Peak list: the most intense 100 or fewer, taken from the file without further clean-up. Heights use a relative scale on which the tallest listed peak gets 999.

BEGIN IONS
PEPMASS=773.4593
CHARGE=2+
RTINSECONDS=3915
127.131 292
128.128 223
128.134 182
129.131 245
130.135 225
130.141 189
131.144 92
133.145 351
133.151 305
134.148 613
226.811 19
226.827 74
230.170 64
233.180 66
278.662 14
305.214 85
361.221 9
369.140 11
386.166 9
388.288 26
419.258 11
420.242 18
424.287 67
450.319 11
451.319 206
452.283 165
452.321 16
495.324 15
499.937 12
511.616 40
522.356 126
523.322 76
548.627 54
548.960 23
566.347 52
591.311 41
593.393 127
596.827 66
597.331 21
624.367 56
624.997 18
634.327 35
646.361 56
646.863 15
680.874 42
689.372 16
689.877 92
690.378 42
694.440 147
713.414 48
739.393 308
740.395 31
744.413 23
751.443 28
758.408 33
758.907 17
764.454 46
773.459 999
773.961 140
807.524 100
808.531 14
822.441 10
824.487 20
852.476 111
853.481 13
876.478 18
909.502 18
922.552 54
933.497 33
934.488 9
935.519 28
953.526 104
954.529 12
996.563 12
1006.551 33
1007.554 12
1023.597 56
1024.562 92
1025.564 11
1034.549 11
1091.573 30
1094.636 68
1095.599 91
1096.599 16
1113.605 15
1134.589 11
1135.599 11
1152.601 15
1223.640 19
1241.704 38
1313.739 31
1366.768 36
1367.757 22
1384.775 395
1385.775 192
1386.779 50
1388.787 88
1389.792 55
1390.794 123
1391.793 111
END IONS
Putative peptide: [TMTpro]-FATDITAAK[TMTpro]
Assignment confidence: 0.99
PTMs: a TMTpro tag on the N-terminus and a TMTpro tag on K9
Formula: C58[13C]14H118N12[15N]4O20
Calculated mass: 1544.9059 Da
Precursor error: -1.2 ppm
Intensity explained: 72%
Species: Bdellovibrio bacteriovorus
Precursor neutral mass: 1544.904 Da
Annotation:
| m/z | ion |
|---|---|
| 127.13 | reporter |
| 128.13 | reporter |
| 128.13 | reporter |
| 129.13 | reporter |
| 130.14 | reporter |
| 130.14 | reporter |
| 131.14 | reporter |
| 133.15 | reporter |
| 133.15 | reporter |
| 134.15 | reporter |
| 305.21 | tag ion |
| 424.29 | a1 |
| 451.32 | y1 |
| 452.28 | b1 |
| 452.32 | y1 13C |
| 495.32 | a2 |
| 522.36 | y2 |
| 523.32 | b2 |
| 593.39 | y3 |
| 624.37 | b3 |
| 694.44 | y4 |
| 739.39 | b4 |
| 740.40 | b4 13C |
| 764.45 | p-18(2+) |
| 773.46 | p(2+) |
| 773.96 | p(2+) 13C |
| 807.52 | y5 |
| 808.53 | y5 13C |
| 824.49 | a5 |
| 852.48 | b5 |
| 853.48 | b5 13C |
| 922.55 | y6 |
| 935.52 | b6-18 |
| 953.53 | b6 |
| 954.53 | b6 13C |
| 996.56 | a7 |
| 1006.55 | b7-18 |
| 1007.55 | b7-18 13C |
| 1023.60 | y7 |
| 1024.56 | b7 |
| 1025.56 | b7 13C |
| 1094.64 | y8 |
| 1095.60 | b8 |
| 1096.60 | b8 13C |

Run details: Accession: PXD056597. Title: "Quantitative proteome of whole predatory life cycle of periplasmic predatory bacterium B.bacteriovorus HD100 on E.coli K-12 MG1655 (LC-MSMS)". Species sampled: Bdellovibrio bacteriovorus HD100. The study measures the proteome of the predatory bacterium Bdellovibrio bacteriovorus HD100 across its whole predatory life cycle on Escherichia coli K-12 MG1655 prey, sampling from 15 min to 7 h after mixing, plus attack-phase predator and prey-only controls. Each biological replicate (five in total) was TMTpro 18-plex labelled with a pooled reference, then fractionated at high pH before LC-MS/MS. Sample conditions: strain: HD100 and K-12 MG1655; material: cell pellet; genotype: wild type; medium: Ca/HEPES buffer. The proteins were cleaved with trypsin. Acquisition instrument: Orbitrap Fusion Lumos.